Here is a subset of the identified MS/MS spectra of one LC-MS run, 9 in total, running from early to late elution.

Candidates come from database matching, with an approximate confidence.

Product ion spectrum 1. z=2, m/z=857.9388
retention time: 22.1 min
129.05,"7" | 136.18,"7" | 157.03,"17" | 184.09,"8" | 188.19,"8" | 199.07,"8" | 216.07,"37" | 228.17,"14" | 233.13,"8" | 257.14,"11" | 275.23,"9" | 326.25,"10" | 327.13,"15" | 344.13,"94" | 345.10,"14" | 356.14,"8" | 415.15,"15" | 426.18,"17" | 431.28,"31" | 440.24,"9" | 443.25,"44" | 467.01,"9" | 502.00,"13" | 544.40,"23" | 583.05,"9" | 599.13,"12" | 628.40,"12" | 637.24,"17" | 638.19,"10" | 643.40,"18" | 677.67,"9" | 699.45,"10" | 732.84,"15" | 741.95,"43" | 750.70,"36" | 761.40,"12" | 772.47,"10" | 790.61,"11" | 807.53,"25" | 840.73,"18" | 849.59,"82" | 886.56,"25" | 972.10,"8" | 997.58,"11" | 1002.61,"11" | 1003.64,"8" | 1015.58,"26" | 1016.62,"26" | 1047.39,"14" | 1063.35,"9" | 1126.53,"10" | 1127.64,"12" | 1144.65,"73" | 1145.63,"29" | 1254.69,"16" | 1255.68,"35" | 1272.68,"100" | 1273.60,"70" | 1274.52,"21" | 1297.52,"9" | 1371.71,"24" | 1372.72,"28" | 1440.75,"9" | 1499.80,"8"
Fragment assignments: y2 (275.23), y3 (431.28), y4 (544.40), y5 (643.40), y6 (772.47), y7 (886.56), y8 (1015.58), y9 (1144.65), y10 (1272.68), y11 (1371.71), y12 (1499.80), y12^2+ (750.70), y13^2+ (807.53), b2 (216.07), b3 (344.13), b4 (443.25), b12 (1440.75), y1-H2O (129.05), y2-H2O (257.14), y8-H2O (997.58), y9-NH3 (1127.64), y10-H2O (1254.69), y10-NH3 (1255.68), b2-NH3 (199.07), b3-H2O (326.25), b3-NH3 (327.13), b4-NH3 (426.18), a2 (188.19), y9 isotope (1145.63), y10 isotope (1273.60)
Match: TNQVQEENEVLRQK
Reliability: 99%
Precursor error: -0.9 ppm | Matched intensity: 62% | Source protein: WD repeat-containing protein 91 (Wdr91, Q7TMQ7) | Protein positions: 185-198 | Protein's organism: Mus musculus | Precursor neutral mass: 1713.863 Da | Residues whose order the peaks leave open: Q13-K14

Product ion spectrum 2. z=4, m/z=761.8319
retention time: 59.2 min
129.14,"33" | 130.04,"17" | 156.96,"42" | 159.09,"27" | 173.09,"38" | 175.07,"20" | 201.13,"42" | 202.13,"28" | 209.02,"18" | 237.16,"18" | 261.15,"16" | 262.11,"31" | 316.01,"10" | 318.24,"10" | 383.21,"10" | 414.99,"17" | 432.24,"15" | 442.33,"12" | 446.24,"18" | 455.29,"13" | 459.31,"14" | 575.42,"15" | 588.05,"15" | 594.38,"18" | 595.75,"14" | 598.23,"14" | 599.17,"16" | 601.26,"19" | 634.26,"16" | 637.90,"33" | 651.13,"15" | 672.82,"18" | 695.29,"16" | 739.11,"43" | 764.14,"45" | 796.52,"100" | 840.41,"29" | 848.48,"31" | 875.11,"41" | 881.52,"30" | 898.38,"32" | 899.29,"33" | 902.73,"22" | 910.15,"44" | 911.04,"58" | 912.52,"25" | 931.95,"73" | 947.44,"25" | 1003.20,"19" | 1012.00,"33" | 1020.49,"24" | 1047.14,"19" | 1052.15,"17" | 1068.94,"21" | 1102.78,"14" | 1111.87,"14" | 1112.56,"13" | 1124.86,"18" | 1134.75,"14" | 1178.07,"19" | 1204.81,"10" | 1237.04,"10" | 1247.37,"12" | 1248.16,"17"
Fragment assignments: y1 (175.07), y3 (383.21), y10^2+ (594.38), y11^2+ (637.90), y13^2+ (739.11), y14^2+ (796.52), y16^2+ (910.15), y19^2+ (1068.94), y20^2+ (1111.87), b5-H2O (432.24), y2^2+ or y1-H2O (156.96), immonium W (159.09)
Match: SGMSSWWSSDDNLDSDSTYRTPSVAHR
Reliability: 90%
Precursor error: -0.6 ppm | Matched intensity: 25% | Source protein: Disks large-associated protein 2 (Dlgap2, Q8BJ42) | Protein positions: 294-320 | Protein's organism: Mus musculus | Precursor neutral mass: 3043.298 Da | Residues whose order the peaks leave open: S1-W7, S9-D11, N12-L13, S15-D16, T18-V24, A25-H26

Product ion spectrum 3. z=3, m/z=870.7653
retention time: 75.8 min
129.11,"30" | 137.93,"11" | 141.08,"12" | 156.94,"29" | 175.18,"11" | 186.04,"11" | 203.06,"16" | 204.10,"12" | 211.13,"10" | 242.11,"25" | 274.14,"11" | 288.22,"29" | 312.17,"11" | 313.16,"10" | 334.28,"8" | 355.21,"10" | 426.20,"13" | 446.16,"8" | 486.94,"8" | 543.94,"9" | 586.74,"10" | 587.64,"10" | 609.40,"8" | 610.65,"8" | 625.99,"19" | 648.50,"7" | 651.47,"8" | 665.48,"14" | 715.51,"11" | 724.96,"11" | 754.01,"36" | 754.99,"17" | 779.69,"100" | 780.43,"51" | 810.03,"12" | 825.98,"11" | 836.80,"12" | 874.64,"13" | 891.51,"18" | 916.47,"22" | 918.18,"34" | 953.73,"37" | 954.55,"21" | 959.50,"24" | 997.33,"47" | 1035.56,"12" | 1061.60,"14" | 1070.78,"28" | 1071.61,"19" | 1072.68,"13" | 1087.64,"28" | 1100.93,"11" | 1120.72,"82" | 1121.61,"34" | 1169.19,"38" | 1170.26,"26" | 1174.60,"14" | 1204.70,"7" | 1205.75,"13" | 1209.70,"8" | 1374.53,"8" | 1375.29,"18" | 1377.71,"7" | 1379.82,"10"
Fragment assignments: y1 (175.18), y5 (665.48), y7 (891.51), y9 (1087.64), y10 (1174.60), y20^2+ (1120.72), y21^2+ (1169.19), y22^2+ (1204.70), b2 (203.06), b3 (274.14), y5-NH3 (648.50), b23-H2O^2+ (1209.70)
Match: SDAPPTSSFFTGLKSPVPEQFQSR
Reliability: 90%
Precursor error: -0.8 ppm | Matched intensity: 21% | Source protein: SH3 domain-binding protein 4 (Sh3bp4, Q921I6) | Protein positions: 256-279 | Protein's organism: Mus musculus | Precursor neutral mass: 2609.274 Da | Residues whose order the peaks leave open: S1-D2, P5-K14, P16-V17, P18-E19, Q20-S23

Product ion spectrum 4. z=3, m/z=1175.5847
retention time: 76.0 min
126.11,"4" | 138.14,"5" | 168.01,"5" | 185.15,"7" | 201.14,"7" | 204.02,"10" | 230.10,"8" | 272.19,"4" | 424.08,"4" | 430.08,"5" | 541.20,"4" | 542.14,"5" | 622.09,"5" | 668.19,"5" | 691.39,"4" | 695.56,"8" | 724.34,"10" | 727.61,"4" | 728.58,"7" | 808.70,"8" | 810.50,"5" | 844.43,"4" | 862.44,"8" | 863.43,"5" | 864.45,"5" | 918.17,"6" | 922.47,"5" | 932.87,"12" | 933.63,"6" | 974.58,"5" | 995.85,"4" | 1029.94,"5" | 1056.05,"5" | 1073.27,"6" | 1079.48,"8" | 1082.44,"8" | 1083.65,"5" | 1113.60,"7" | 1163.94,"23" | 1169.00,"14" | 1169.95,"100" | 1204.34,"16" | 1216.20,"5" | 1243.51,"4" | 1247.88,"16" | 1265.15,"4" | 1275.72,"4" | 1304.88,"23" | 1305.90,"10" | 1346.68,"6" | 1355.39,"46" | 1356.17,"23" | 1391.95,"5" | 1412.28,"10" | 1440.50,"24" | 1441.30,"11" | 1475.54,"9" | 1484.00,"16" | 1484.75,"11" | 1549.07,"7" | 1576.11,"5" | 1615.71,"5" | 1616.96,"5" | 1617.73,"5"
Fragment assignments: y2 (272.19), y11^2+ (622.09), y13^2+ (728.58), y16^2+ (918.17), y17^2+ (974.58), y21^2+ (1169.00), y22^2+ (1204.34), y23^2+ (1247.88), y24^2+ (1304.88), y25^2+ (1355.39), y27^2+ (1440.50), y28^2+ (1484.00), b2 (230.10), b4 (430.08), y6-H2O (695.56), y7-H2O (808.70), b5-H2O (541.20), b5-NH3 (542.14), precursor-H2O^3+ (1169.95)
Match: QTAEESGITNSASSTLLSEYNVTNNSIALRTPR
Reliability: 90%
Precursor error: -1.9 ppm | Matched intensity: 50% | Precursor neutral mass: 3523.732 Da | Residues whose order the peaks leave open: Q1-T2, A3-E4, G7-I8, S13-L16, S18-Y20, N21-V22, T23-T31, P32-R33

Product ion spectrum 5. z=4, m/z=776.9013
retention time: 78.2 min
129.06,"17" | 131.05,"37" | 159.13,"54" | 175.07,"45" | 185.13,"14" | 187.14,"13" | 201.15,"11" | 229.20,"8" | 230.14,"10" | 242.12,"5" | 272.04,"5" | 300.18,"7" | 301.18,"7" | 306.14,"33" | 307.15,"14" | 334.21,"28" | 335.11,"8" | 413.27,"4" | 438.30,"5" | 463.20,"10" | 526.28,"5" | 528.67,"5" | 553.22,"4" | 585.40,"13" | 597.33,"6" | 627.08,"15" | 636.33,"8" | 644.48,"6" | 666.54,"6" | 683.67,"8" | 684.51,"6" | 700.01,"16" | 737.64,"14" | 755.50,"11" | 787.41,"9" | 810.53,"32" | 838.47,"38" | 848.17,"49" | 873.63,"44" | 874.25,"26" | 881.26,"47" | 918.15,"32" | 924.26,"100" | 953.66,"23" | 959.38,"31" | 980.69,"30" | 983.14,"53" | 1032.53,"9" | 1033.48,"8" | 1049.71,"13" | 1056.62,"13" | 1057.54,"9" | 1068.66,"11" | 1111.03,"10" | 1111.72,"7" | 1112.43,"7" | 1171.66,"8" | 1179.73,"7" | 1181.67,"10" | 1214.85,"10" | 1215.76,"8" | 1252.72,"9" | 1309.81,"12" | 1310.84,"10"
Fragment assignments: y3 (438.30), y4 (553.22), y5 (666.54), y6 (737.64), y9 (1068.66), y10 (1181.67), y11 (1252.72), y11^2+ (627.08), y13^2+ (755.50), y20^2+ (1111.03), y21^2+ (1179.73), y23^2+ (1309.81), y23^3+ (873.63), y26^3+ (959.38), y27^3+ (983.14), b2 (159.13), b3 (230.14), y1-H2O (129.06), b18-H2O^2+ (918.15), a2 (131.05), y17^2+ or b19-H2O^2+ (953.66)
Match: SAASGIPYHSEVPVSLKEAICEVALDYKK
Reliability: 99%
Precursor error: -4.5 ppm | Matched intensity: 37% | Source protein: Spectrin beta chain, non-erythrocytic 1 (Sptbn1, Q62261) | Protein positions: 2241-2269 | Protein's organism: Mus musculus | Precursor neutral mass: 3103.576 Da | Residues whose order the peaks leave open: S1-A2, S4-I6, P7-Y8, S10-L16, K17-E18, C21-V23, Y27-K29

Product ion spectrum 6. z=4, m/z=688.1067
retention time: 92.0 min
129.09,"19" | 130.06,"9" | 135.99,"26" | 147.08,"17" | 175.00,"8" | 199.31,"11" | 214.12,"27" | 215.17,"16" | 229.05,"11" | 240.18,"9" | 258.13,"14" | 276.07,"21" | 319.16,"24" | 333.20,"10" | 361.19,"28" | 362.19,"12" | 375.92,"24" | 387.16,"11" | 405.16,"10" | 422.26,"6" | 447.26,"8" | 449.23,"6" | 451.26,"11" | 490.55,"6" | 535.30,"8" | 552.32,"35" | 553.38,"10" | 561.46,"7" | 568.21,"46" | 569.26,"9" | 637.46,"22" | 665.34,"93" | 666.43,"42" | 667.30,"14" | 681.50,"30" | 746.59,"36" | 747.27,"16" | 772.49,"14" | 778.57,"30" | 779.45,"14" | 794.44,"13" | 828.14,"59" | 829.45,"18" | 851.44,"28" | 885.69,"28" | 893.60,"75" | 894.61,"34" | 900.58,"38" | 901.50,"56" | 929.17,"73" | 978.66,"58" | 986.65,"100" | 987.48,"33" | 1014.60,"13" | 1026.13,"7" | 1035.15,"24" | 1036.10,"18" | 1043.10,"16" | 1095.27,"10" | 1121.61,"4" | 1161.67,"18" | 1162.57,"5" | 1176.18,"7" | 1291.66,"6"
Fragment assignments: y1 (147.08), y4 (568.21), y5 (681.50), y6 (794.44), y7 (851.44), y12^2+ (746.59), y13^2+ (828.14), y14^2+ (885.69), y15^2+ (929.17), y16^2+ (986.65), y17^2+ (1043.10), b4 (552.32), b5 (665.34), b5^2+ (333.20), b6 (778.57), b7^2+ (447.26), b12^2+ (772.49), b16^2+ (978.66), b17^2+ (1035.15), y1-H2O (129.09), y2-H2O (258.13), b4-NH3 (535.30), b17-H2O^2+ (1026.13), a5 (637.46), y2 or a2 (276.07), b3-H2O or y3-H2O (387.16), y3 or b3 (405.16), b7 or b14^2+ (893.60), immonium Y (135.99), b4 isotope (553.38), y4 isotope (569.26), b5 isotope (666.43), b6 isotope (779.45)
Match: FRTFLLDSDYERIELGLLYEEK
Reliability: 99%
Precursor error: -1.2 ppm | Matched intensity: 67% | Source protein: Myotubularin-related protein 5 (Sbf1, Q6ZPE2) | Protein positions: 1520-1541 | Protein's organism: Mus musculus | Precursor neutral mass: 2748.398 Da | Residues whose order the peaks leave open: F1-F4, E11-R12, I13-L15, Y19-E21

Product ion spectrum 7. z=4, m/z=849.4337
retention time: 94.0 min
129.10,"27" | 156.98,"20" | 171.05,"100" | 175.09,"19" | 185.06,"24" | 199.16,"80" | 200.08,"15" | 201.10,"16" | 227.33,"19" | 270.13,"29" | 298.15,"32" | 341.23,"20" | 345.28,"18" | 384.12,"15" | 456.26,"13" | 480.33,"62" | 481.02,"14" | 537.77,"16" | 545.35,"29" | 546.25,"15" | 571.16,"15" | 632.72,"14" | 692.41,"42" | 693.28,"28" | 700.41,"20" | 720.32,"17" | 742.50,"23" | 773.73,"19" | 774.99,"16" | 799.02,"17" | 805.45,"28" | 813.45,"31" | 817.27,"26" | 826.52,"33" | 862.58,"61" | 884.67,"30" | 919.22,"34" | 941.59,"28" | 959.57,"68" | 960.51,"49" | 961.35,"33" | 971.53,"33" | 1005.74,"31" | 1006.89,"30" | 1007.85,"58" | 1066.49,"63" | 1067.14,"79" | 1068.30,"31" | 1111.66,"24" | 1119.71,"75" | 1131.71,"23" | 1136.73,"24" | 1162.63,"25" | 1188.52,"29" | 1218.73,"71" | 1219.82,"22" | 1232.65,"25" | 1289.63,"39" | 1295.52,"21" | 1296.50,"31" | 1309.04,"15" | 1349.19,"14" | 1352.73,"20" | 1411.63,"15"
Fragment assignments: y1 (175.09), y3 (345.28), y5 (545.35), y6 (692.41), y7 (805.45), y8 (862.58), y9 (959.57), y9^2+ (480.33), y10^2+ (537.77), y12 (1232.65), y30^3+ (1066.49), b2 (199.16), b3 (270.13), b12 (1136.73), b23^2+ (1218.73), b25^2+ (1295.52), a2 (171.05), a4 (341.23), a5 (456.26), y9-H2O or y26-H2O^3+ (941.59), y27^3+ or y18-H2O^2+ (971.53), y9 isotope (960.51)
Match: VVAVDADSGHNAWLSYHVLQASDPGLFSLGLR
Reliability: 90%
Precursor error: -1.4 ppm | Matched intensity: 45% | Precursor neutral mass: 3393.706 Da | Residues whose order the peaks leave open: V4-A12, W13-Q20, A21-S22, S28-L29, G30-L31

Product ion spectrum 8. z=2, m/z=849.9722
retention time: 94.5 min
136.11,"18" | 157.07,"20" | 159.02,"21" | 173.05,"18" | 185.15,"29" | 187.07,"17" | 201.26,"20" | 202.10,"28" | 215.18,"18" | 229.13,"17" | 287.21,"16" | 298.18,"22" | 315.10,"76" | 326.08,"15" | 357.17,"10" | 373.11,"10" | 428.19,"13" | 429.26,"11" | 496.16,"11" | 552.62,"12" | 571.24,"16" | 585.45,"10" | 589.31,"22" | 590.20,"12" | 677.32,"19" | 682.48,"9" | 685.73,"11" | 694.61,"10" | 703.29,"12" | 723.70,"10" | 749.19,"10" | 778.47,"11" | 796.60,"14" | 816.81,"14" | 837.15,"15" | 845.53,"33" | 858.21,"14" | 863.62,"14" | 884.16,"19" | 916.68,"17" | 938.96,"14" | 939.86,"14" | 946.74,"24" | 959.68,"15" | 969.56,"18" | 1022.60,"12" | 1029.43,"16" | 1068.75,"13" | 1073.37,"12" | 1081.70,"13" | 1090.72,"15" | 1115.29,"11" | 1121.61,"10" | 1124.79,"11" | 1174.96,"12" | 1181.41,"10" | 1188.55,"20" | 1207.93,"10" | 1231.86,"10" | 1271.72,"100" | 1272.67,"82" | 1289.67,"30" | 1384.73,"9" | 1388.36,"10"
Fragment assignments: y6 (677.32), y12 (1271.72), y13 (1384.73), b2 (202.10), b3 (315.10), b4 (428.19), b10 (1022.60), b11 (1121.61), b2-NH3 (185.15), b3-NH3 (298.18), a3 (287.21), y12 isotope (1272.67)
Match: NSLLPDIVAVVQSSRT
Reliability: 90%
Precursor error: -0.8 ppm | Matched intensity: 35% | Source protein: Cancer-related nucleoside-triphosphatase homolog (Ntpcr, Q9CQA9) | Protein positions: 175-190 | Protein's organism: Mus musculus | Precursor neutral mass: 1697.930 Da | Residues whose order the peaks leave open: N1-S2, P5-V10, Q12-T16

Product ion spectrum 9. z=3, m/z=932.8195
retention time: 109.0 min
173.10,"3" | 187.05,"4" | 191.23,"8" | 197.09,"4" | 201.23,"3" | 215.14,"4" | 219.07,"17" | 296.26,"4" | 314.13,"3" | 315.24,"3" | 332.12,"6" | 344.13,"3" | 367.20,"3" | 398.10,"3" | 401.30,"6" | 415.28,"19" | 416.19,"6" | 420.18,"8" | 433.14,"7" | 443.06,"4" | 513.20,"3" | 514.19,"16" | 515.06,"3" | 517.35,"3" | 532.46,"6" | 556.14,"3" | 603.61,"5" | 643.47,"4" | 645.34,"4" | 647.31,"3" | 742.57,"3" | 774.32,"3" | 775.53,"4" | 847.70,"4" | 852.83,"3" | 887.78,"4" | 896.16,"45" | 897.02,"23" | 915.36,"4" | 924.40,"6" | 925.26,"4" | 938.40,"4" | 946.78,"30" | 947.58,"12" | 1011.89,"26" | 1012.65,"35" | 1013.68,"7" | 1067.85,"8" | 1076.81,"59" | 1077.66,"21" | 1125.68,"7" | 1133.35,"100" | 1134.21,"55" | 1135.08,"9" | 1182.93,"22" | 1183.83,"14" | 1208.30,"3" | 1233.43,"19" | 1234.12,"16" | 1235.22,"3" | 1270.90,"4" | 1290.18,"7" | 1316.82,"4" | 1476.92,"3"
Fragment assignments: y4 (420.18), y15^2+ (847.70), y16^2+ (896.16), y17^2+ (946.78), y18^2+ (1011.89), y19^2+ (1076.81), y20^2+ (1133.35), y21^2+ (1182.93), y22^2+ (1233.43), b2 (219.07), b3 (332.12), b4 (433.14), b6 (645.34), b7 (774.32), y2-NH3 (215.14), b3-H2O (314.13), b4-H2O (415.28), b5-H2O (514.19), a2 (191.23), y19-H2O^2+ or y19-NH3^2+ (1067.85), b4-H2O isotope (416.19), b5-H2O isotope (515.06)
Match: AFITVLEMTPVLGTEIINYRDGMGR
Reliability: 90%
Precursor error: +0.6 ppm | Matched intensity: 57% | Source protein: Gephyrin (Gphn, Q8BUV3) | Protein positions: 362-386 | Protein's organism: Mus musculus | Precursor neutral mass: 2795.437 Da | Residues whose order the peaks leave open: A1-F2, V11-D21, G22-R25

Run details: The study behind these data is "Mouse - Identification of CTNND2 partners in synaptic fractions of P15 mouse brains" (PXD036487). Sample origin: Mus musculus. Brain subcellular fractionation gave CHAPS-solubilised synaptic membranes; co-IP used anti-CTNND2 or IgG cross-linked to protein G magnetic beads; on-bead trypsin/LysC digestion; C18 StageTip desalting; LC-MS/MS on an Orbitrap Fusion. Sample details: strain: Swiss; material: brain synaptic membrane fraction; time: postnatal day 15. Proteolytic enzyme: trypsin. Which instrument and fragmentation? Orbitrap Fusion and HCD. Fragments were measured at unit resolution, so match them within 0.5 m/z.